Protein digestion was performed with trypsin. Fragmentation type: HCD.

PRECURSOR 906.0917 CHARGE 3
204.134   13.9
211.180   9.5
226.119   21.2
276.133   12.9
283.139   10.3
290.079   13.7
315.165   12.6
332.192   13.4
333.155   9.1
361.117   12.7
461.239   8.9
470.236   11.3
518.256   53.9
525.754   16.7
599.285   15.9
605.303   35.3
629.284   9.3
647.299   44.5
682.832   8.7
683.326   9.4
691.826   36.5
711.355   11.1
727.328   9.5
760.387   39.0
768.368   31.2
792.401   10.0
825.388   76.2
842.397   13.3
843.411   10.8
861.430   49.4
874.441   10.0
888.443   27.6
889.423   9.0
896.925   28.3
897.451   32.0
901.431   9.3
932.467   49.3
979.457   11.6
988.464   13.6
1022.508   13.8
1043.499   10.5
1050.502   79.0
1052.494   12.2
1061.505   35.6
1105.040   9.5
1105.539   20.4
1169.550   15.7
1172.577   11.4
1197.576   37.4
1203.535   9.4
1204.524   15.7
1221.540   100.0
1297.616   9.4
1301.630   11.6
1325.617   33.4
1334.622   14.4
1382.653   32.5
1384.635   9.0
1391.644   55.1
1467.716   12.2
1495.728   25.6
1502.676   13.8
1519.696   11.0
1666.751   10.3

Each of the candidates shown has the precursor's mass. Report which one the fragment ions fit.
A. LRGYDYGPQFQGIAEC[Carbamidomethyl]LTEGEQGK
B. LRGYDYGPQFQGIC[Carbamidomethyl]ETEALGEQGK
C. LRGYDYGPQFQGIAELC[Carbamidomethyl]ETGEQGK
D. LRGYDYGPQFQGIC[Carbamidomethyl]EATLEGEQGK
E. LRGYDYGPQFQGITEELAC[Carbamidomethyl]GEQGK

D fits best.

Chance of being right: 99%
Identified fragments: y2 (204.134), y3 (332.192), y4 (461.239), y5 (518.256), y6 (647.299), y7 (760.387), y8 (861.430), y9 (932.467), y10 (1061.505), y11 (1221.540), y12 (1334.622), y13 (1391.644), y14 (1519.696), b5 (605.303), b6 (768.368), b7 (825.388), b9 (1050.502), b9++ (525.754), b10 (1197.576), b10++ (599.285), b11 (1325.617), b12 (1382.653), b12++ (691.826), b13 (1495.728), y3-NH3 (315.165), y6-H2O (629.284), y10-H2O (1043.499), y11-H2O (1203.535), y11-NH3 (1204.524), y14-NH3 (1502.676), a9 (1022.508), int PQ (226.119), int QF (276.133), int GPQ (283.139), int C[Carbamidomethyl]E (290.079), int FQG (333.155), int C[Carbamidomethyl]EA (361.117)